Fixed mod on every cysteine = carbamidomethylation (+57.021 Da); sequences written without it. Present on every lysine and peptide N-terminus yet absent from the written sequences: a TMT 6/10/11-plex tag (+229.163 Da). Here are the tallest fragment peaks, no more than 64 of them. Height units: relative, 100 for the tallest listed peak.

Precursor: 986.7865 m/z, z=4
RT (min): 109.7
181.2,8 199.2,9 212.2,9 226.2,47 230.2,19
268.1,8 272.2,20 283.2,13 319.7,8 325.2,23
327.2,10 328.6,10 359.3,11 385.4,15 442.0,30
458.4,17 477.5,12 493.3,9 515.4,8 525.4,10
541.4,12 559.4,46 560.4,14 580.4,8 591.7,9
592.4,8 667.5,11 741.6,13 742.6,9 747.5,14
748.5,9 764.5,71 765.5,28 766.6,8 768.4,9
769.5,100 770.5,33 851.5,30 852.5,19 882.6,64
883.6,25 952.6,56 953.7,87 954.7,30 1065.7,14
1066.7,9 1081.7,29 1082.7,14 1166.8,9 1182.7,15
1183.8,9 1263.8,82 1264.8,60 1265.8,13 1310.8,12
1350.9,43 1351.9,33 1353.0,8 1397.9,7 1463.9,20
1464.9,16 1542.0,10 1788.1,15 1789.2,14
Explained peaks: 272.2 is y2 +PR | 385.4 is y3 +L | 667.5 is y6 +PNA | 764.5 is y7 +P | 851.5 is y8 +S | 952.6 is y9 +T | 1065.7 is y10 +I | 1166.8 is y11 +T | 1263.8 is y12 +P | 1350.9 is y13 +S | 1463.9 is y14 +L | 1788.1 is y17 +PQV | 359.3 is b1 +E | 458.4 is b2 +V | 559.4 is b3 +T | 769.5 is b5 +PI | 882.6 is b6 +L | 442.0 is b6++ | 953.7 is b7 +A | 1081.7 is b8 +Q | 1182.7 is b9 +T | 1310.8 is b10 +Q | 1397.9 is b11 +S | 1542.0 is b13 +SG | 747.5 is y7-NH3 | 741.6 is a5 | 541.4 is b3-H2O or b8++ | 560.4 is b3 isotope | 748.5 is y7-NH3 isotope | 765.5 is y7 isotope | 770.5 is b5 isotope | 852.5 is y8 isotope | 883.6 is b6 isotope | 954.7 is b7 isotope | 1066.7 is y10 isotope | 1082.7 is b8 isotope | 1183.8 is b9 isotope | 1264.8 is y12 isotope | 1351.9 is y13 isotope | 1464.9 is y14 isotope | 1789.2 is y17 isotope
Candidates, best first:
  EVTPILAQTQSSGPQTSTTPQVLSPTITSPPNALPR [secure]
Formula: C169[13C]4H288N45[15N]O58
Precursor mass error: +1.6 ppm
Explained intensity: 81%
Bond coverage: 23 of 35
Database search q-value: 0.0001
Protein: Cell division cycle protein 27 homolog (CDC27, P30260)
Species: Homo sapiens
Order not shown by the fragments: P4-I5, S12-G13, P14-T19, P20-V22, P31-A33, P35-R36

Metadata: Species sampled: Homo sapiens. Protease: trypsin. The instrument in this experiment was Orbitrap Fusion; ions were fragmented by HCD. Low-resolution MS/MS; allow 0.5 m/z on fragment masses.